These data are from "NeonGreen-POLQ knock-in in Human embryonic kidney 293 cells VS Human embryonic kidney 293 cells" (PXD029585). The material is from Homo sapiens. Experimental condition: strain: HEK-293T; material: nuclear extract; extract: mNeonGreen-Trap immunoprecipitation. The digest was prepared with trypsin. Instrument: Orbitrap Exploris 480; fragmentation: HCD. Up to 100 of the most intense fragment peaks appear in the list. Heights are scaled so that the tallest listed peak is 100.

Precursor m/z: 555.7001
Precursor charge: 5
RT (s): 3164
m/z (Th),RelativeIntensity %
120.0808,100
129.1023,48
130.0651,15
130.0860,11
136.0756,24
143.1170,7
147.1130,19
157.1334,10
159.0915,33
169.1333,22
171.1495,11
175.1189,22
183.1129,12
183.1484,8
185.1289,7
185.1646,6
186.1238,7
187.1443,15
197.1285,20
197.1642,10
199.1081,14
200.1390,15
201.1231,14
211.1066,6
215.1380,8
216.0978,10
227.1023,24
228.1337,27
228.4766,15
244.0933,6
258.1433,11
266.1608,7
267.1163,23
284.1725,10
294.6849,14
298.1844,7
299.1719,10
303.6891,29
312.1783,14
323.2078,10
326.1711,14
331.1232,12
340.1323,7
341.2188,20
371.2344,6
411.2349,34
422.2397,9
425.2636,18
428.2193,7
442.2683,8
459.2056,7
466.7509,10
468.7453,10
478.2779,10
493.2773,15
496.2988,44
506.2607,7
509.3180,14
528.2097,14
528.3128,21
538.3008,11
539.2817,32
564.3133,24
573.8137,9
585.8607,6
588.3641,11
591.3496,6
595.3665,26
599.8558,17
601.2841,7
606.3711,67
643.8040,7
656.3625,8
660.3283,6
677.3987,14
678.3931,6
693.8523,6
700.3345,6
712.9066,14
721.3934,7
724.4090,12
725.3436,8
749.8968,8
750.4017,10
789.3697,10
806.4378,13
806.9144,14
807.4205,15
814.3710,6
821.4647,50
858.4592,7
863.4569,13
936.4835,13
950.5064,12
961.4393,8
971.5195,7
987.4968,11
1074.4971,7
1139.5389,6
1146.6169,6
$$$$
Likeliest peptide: LNLLAHSRPPVPEWDISQDPPKHK
Conf.: 90%
PTMs: none
Chemical formula: C126H196N36O35
Precursor mass error: -0.8 ppm
Bond coverage: 11 of 23
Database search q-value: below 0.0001
Organism: Homo sapiens
Residues the ladder does not order: L1-N2, L4-V11, P12-E13, W14-D15, S17-Q18, P21-K22
What each peak is:
147.1130: y1
284.1725: y2
509.3180: y4
606.3711: y5
303.6891: y5++
721.3934: y6
936.4835: y8
468.7453: y8++
228.1337: b2
341.2188: b3
599.8558: b11++
712.9066: b13++
863.4569: b15++
129.1023: y1-H2O
130.0860: y1-NH3
266.1608: y2-H2O
211.1066: b2-NH3
323.2078: b3-H2O
493.2773: b9-NH3++
591.3496: b11-NH3++
200.1390: a2
326.1711: internal-VPE
331.1232: internal-SQD
528.2097: internal-PEWD
159.0915: immonium W
Likely also present: VVKDLSSEELAAFQK, charge 3, m/z 555.30; its peaks: y3 422.2397, b4 442.2683, y5 564.3133, y6 677.3987, y7 806.4378, b8 858.4592, b9 987.4968